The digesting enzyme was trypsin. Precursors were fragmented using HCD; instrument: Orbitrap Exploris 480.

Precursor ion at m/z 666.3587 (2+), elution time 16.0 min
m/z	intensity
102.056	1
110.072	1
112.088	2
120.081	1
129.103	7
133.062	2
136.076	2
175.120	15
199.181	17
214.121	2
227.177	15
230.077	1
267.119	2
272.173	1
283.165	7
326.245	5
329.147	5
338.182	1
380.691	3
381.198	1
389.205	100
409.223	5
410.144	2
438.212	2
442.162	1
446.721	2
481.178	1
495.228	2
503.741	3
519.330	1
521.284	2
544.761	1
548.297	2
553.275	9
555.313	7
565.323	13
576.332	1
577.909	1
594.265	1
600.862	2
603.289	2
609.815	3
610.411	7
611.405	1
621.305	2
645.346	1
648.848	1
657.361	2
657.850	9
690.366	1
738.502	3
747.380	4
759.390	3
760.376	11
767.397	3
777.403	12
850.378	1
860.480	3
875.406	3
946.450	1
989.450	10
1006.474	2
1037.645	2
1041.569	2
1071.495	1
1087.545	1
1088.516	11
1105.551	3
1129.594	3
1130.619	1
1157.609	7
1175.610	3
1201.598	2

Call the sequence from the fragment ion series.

Precursor at m/z 666.3587 and 2+, hence neutral mass 1330.703 Da.

y ladder, read from the C-terminal end, beginning with water plus a proton (19.018):
y1 175.120: +156.102 = R
y2 338.182: +163.062 = Y
y3 409.223: +71.041 = A
y4 565.323: +156.100 = R
y6 777.403: +212.080 = tentatively D + P, order unknown
y8 1006.474: +229.071 = tentatively D + N, order unknown
y9 1105.551: +99.077 = V
Step from the final y ion to the whole peptide (MH+): 226.16 = tentatively L/I + L/I

Stepping through the b ions from the N-terminus, beginning from a proton (1.007):
b2 227.177: +226.170 = tentatively L/I + L/I
b3 326.245: +99.068 = V
b5 555.313: +229.068 = tentatively D + N, order unknown
b7 767.397: +212.084 = tentatively D + P, order unknown
b ion 1157.609: +390.212 = an unassigned stretch
From the final b ion to the full peptide (MH+, water subtracted): 156.09 = R

The steps fix {226.170}V{229.068}{212.084}RAYR, where a mass stands for residues that they leave open.

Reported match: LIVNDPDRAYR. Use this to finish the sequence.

226.170: LI, 226.168 by calculation
229.068: ND, 229.070 by calculation
212.084: PD, 212.080 by calculation
Its calculated mass is 1330.699 Da, and the precursor gives 1330.703.

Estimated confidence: 99%
Identified fragments: 175.120 [y(1)]; 338.182 [y(2)]; 409.223 [y(3)]; 565.323 [y(4)]; 777.403 [y(6)]; 389.205 [y(6)²⁺]; 446.721 [y(7)²⁺]; 1006.474 [y(8)]; 503.741 [y(8)²⁺]; 1105.551 [y(9)]; 553.275 [y(9)²⁺]; 609.815 [y(10)²⁺]; 227.177 [b(2)]; 326.245 [b(3)]; 555.313 [b(5)]; 767.397 [b(7)]; 1157.609 [b(10)]; 548.297 [y(4)-NH3]; 759.390 [y(6)-H2O]; 760.376 [y(6)-NH3]; 380.691 [y(6)-NH3²⁺]; 875.406 [y(7)-NH3]; 989.450 [y(8)-NH3]; 495.228 [y(8)-NH3²⁺]; 1088.516 [y(9)-NH3]; 544.761 [y(9)-NH3²⁺]; 1201.598 [y(10)-NH3]; 199.181 [a(2)]; 657.361 [p-H2O²⁺]; 657.850 [p-NH3²⁺]; 214.121 [internal VN]; 230.077 [internal ND]; 329.147 [internal VND]; 442.162 [internal NDPD]; 603.289 [internal PDRAY]; 112.088 [R-NH3 immonium]; 136.076 [Y immonium]